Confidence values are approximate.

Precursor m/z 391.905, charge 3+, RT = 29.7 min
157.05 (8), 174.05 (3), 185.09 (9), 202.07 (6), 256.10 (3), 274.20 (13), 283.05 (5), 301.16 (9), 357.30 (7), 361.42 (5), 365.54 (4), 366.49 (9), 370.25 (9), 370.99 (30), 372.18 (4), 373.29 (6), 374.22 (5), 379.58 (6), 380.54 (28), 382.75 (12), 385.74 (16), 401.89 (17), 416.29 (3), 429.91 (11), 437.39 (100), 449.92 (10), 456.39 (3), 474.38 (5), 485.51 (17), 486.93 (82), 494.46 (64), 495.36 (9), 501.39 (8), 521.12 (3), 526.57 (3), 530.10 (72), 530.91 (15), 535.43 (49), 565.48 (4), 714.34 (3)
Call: NSVAGPFIIKK
Est. probability: 99%
Formula: C55H92N14O14 | Theoretical neutral mass: 1172.6917 Da | Bond coverage: 6 of 10 | Observed mass: 1172.693 Da
Peak annotations:
174.05 a2
185.09 b2-NH3
202.07 b2
283.05 b3-H2O
301.16 b3
370.25 y3-H2O
373.29 y6++
401.89 y7++
437.39 y8++
486.93 y9++
501.39 y4
530.10 y10++

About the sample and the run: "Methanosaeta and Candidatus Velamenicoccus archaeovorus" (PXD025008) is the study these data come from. The sample: run type: fraction series; organism: Methanosaeta and Candidatus Velamenicoccus archaeovorus (enrichment culture); material: cells; medium: methanogenic medium with limonene as carbon source; fraction: gel slice 10. The digesting enzyme was trypsin. Acquisition: CID on LTQ Orbitrap Velos. Fragment masses are of low resolution, good to about 0.5 m/z.